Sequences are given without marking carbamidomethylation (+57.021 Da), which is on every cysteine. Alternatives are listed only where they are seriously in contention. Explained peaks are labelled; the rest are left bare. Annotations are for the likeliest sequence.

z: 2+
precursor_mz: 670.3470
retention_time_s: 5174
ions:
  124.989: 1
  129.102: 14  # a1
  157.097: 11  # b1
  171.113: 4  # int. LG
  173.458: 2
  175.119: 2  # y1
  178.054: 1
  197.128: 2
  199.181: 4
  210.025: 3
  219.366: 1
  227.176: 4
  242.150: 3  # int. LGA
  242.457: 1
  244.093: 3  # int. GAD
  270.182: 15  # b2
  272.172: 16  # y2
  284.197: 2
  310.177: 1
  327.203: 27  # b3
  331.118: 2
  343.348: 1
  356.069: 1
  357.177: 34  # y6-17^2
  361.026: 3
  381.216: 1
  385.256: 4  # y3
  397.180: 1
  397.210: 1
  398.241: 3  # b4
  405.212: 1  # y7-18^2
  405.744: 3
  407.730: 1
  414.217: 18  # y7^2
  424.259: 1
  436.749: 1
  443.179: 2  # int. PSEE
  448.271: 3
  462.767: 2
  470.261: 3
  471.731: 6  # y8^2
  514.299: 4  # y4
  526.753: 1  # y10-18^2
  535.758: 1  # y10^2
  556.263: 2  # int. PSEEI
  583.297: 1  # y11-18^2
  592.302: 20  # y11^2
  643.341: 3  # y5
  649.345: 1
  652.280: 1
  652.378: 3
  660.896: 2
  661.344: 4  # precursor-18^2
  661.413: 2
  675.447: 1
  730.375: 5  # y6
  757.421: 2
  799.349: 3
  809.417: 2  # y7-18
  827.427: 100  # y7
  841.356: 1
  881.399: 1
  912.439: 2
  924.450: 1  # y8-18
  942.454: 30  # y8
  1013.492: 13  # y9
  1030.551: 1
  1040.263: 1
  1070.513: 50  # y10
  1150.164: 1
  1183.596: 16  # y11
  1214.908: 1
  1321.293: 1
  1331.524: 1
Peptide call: (+43.01)-ILGADPSEEIPR
Conf.: likely
Neutral mass: 1338.679 Da

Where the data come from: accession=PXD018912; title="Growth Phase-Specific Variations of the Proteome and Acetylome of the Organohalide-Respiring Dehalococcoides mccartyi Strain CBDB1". The sample under study is from Dehalococcoides mccartyi CBDB1. Recorded for this sample: strain: CBDB1; material: cells; medium: carbonate-buffered synthetic medium with acetate, hydrogen and 1,2,3-trichlorobenzene. The proteins underwent trypsin digestion.